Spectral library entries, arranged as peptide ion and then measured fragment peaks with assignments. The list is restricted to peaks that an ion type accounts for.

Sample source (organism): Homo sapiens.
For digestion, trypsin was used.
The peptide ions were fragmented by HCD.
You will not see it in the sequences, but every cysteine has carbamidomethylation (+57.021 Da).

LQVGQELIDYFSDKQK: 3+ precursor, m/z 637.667
101.071   281 <immonium Q>
102.056   122 <immonium E>
120.081   778 <immonium F>
129.102   860 <y1-H2O>
130.086   185 <y1-NH3>
136.076   674 <immonium Y>
147.113   252 <y1>
157.098   63 <int(VG)>
186.087   446 <int(GQ)>
201.124   174 <int(ID-CO)>
214.155   61 <a2>
215.139   210 <int(EL-CO)>
225.123   483 <b2-NH3>
229.119   111 <int(ID)>
242.150   999 <b2>
243.132   210 <int(EL)>
244.130   121 <int(DK)>
251.103   164 <int(DY-CO)>
257.161   180 <y2-H2O>
258.109   112 <int(QE)>
258.144   215 <y2-NH3>
275.171   167 <y2>
279.097   138 <int(DY)>
285.158   214 <int(QVG)>
315.131   451 <int(GQE)>
331.161   107 <int(SDK)>
353.182   96 <int(QEL-H2O)>
371.192   120 <int(QEL)>
403.266   266 <y3>
414.199   119 <int(VGQE)>
428.214   184 <int(GQEL)>
605.327   342 <y5>
655.339   120 <b6>
752.395   309 <y6>
915.460   390 <y7>
1030.487   581 <y8>
1143.573   249 <y9>
Estimated probability: 0.99

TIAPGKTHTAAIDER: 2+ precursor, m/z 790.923
175.120   46 <y1>
187.144   81 <a2>
215.139   149 <b2>
283.177   130 <int(PGK)>
286.176   55 <b3>
304.162   399 <y2>
354.214   22 <int(APGK)>
419.185   27 <y3>
521.281   10 <int(PGKTH)>
571.301   28 <y10++>
599.815   25 <y11++>
603.307   10 <y5>
639.332   78 <y12-H2O++>
648.339   999 <y12++>
669.393   33 <b7>
674.347   35 <y6>
674.856   45 <y13-H2O++>
683.857   461 <y13++>
775.386   54 <y7>
781.922   110 <prec-H2O++>
912.452   100 <y8>
1013.502   134 <y9>
1198.620   31 <y11>
1277.690   126 <b13>
1295.674   135 <y12>
1366.703   31 <y13>
Estimated probability: 0.99

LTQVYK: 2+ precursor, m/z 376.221
129.102   326 <y1-H2O>
130.086   166 <y1-NH3>
136.075   318 <immonium Y>
147.113   310 <y1>
187.144   390 <a2>
197.128   27 <b2-H2O>
212.102   27 <int(TQ-H2O)>
215.139   174 <b2>
230.113   238 <int(TQ)>
292.165   61 <y2-H2O>
310.175   499 <y2>
325.186   31 <b3-H2O>
329.181   170 <int(TQV)>
409.244   250 <y3>
519.294   158 <y4-H2O>
520.277   393 <y4-NH3>
537.302   308 <y4>
620.337   27 <y5-H2O>
638.349   999 <y5>
Estimated probability: 0.98

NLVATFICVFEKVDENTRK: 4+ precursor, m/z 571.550
120.081   664 <immonium F>
129.103   348 <y1-H2O>
133.043   134 <immonium C(cam)>
200.140   999 <a2>
228.135   341 <b2>
327.203   129 <b3>
407.177   59 <int(CVF)>
495.273   45 <y8++>
518.310   62 <y4>
633.331   191 <y10++>
647.348   216 <y5>
682.861   65 <y11++>
762.375   398 <y6>
762.888   216 <y12++>
819.424   116 <y13++>
861.444   467 <y7>
892.952   115 <y14++>
989.530   176 <y8>
1118.569   144 <y9>
1265.643   155 <y10>
Estimated probability: 0.99

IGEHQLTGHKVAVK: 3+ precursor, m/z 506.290
110.072   528 <immonium H>
129.102   999 <y1-H2O>
130.086   591 <y1-NH3>
147.113   749 <y1>
171.112   161 <b2>
317.218   70 <y3>
341.226   71 <y6++>
406.577   95 <y11+++>
409.218   75 <a4>
437.217   74 <b4>
452.190   85 <int(GEHQ)>
468.595   368 <y13+++>
500.280   336 <prec-H2O+++>
500.621   201 <prec-NH3+++>
544.379   88 <y5>
551.294   173 <b10++>
565.273   172 <b5>
600.832   84 <b11++>
609.355   251 <y11++>
636.347   218 <b12++>
673.881   193 <y12++>
685.885   327 <b13++>
693.394   162 <y13-H2O++>
693.880   70 <y13-NH3++>
702.393   739 <y13++>
738.460   79 <y7>
Estimated probability: 0.99

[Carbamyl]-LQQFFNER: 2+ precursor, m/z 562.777
257.124   117 <int(QQ)>
257.159   37 <a2>
268.128   71 <b2-NH3>
285.155   199 <b2>
304.162   116 <y2>
356.674   36 <y5++>
396.185   31 <b3-NH3>
401.176   55 <y3-NH3>
411.697   89 <y6-H2O++>
413.213   59 <b3>
418.203   304 <y3>
475.726   440 <y7-H2O++>
548.242   46 <y4-NH3>
565.271   583 <y4>
695.312   37 <y5-NH3>
712.339   852 <y5>
822.382   84 <y6-H2O>
823.374   214 <y6-NH3>
840.397   999 <y6>
951.430   202 <y7-NH3>
968.454   178 <y7>
Estimated probability: 0.99